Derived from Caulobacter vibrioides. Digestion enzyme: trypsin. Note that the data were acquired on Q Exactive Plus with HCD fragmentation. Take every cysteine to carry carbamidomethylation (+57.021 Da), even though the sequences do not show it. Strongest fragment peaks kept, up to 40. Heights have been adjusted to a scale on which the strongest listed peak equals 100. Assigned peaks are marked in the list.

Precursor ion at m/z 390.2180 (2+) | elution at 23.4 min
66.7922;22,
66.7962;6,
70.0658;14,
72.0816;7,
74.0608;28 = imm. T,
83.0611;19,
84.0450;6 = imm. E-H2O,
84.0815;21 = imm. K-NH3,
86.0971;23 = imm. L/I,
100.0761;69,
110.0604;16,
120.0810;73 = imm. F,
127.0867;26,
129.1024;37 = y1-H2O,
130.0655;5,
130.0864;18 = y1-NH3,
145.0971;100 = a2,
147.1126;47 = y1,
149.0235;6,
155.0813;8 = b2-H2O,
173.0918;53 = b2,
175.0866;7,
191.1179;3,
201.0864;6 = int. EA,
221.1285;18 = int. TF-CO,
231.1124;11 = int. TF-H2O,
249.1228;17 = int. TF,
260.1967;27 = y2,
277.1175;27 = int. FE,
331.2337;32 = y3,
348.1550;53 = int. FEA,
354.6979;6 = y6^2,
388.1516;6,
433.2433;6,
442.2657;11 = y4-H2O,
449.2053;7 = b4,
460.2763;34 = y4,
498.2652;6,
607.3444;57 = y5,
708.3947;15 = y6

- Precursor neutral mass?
  In daltons, 778.421, from (m/z − 1.00728) × 2.

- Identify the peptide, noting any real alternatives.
  ATFEALK (99%)

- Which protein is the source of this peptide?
  Small ribosomal subunit protein uS5 (rpsE, B8H4F1), residues 160 to 166.

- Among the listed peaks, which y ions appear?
  y1, y2, y3, y4, y5 and y6.